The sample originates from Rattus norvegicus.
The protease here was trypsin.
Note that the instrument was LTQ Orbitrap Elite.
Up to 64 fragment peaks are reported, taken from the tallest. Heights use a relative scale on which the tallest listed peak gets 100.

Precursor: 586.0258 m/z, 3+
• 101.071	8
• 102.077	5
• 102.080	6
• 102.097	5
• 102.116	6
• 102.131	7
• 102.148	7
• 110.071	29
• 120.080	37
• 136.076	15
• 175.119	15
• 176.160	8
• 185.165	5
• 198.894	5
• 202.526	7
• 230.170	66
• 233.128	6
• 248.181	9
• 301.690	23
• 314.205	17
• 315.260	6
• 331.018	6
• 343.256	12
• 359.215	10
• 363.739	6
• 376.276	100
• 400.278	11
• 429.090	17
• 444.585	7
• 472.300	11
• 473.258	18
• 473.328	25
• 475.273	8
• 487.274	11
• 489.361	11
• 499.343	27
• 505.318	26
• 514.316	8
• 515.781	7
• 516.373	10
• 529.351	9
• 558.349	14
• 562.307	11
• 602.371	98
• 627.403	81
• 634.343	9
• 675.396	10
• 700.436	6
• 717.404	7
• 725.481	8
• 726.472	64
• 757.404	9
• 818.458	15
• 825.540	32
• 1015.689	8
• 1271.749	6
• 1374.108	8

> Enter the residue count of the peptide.
Residue count: 12.

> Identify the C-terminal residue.
K, that is, lysine.

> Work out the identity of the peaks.
y1 376.276 | y2 505.318 | y3 602.371 | y3(2+) 301.690 | y4 717.404 | b1 343.256 | b2 400.278 | b3 499.343 | b4 627.403 | b5 726.472 | b6 825.540 | a1 315.260 | internal VIT 314.205 | imm. Q 101.071 | whole tag 230.170

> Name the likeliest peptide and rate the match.
[TMT6plex]-LGVQVVITDPEK[TMT6plex]
Probability correct: 99%
Competing matches: none

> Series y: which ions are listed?
y1, y2, y3 and y4.

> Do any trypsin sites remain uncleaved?
The peptide contains none.

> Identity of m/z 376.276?
For m/z 376.276, the assignment is y1: the last residue (K), charge 1+.